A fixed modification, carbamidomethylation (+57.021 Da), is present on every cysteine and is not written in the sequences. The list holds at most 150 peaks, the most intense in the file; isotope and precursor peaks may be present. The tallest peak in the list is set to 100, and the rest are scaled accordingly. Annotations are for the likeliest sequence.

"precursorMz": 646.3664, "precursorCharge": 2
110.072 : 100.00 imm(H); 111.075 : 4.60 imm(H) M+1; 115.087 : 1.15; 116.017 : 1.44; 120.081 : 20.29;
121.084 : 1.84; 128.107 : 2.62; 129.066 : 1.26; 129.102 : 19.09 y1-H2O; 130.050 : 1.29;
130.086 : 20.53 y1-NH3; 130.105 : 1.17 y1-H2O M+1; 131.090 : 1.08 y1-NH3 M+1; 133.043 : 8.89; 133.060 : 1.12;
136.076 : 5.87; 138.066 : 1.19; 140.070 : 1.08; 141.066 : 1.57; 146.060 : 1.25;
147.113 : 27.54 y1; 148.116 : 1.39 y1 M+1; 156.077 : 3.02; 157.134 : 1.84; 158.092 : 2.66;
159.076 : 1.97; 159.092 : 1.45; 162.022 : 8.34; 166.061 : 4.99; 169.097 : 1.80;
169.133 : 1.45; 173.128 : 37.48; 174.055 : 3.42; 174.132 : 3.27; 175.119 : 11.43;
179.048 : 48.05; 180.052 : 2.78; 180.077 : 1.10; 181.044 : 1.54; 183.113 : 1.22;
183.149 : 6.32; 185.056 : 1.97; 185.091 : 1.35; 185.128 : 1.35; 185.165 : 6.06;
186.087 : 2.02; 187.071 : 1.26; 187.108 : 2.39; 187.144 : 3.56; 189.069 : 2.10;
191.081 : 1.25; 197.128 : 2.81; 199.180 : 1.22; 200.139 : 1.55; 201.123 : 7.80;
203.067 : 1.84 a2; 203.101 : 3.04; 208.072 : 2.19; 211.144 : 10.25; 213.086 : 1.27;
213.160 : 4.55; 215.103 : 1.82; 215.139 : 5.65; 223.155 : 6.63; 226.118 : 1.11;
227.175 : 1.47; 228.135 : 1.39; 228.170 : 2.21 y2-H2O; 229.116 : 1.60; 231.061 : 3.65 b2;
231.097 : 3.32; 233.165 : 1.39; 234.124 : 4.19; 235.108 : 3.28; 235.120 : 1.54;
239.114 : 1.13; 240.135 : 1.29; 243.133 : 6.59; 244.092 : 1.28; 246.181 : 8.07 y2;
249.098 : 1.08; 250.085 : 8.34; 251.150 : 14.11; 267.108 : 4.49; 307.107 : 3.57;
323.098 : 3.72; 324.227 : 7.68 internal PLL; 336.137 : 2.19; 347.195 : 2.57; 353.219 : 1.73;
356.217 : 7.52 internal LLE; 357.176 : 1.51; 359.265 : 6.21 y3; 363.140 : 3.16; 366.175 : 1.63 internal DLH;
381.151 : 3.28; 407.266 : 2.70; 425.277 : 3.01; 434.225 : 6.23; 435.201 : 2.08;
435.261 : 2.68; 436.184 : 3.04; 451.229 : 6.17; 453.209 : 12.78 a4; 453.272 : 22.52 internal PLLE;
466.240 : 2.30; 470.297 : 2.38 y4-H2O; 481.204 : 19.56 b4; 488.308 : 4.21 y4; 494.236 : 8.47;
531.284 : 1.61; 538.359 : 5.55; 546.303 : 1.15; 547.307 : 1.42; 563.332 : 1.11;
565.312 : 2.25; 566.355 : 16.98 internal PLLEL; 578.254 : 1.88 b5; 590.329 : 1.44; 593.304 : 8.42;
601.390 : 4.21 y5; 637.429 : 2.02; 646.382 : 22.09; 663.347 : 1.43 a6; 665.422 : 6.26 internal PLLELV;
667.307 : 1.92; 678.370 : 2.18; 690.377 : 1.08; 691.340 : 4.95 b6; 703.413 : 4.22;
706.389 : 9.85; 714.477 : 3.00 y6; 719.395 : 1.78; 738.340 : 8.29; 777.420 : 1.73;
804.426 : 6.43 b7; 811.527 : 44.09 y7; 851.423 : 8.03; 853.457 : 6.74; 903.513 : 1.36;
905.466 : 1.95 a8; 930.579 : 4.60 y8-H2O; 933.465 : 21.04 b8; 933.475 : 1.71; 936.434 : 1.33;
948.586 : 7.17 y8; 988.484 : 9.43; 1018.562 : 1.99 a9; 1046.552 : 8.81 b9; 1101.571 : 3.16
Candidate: DDLHPLLELVK - 0.99
Modifications: none | Explained intensity: 45% | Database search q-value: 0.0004

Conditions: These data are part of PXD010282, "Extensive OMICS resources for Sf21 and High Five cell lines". Species listed for the study: Spodoptera frugiperda and Trichoplusia ni. Sample details: strain: Sf21; material: cells; extract: tryptic peptides, high pH reversed-phase prefractionated; method: MaxQuant Andromeda peak list, HCD FTMS. Proteins were digested with trypsin. Where isotope peaks gave a fragment's charge, it was converted to its singly charged m/z.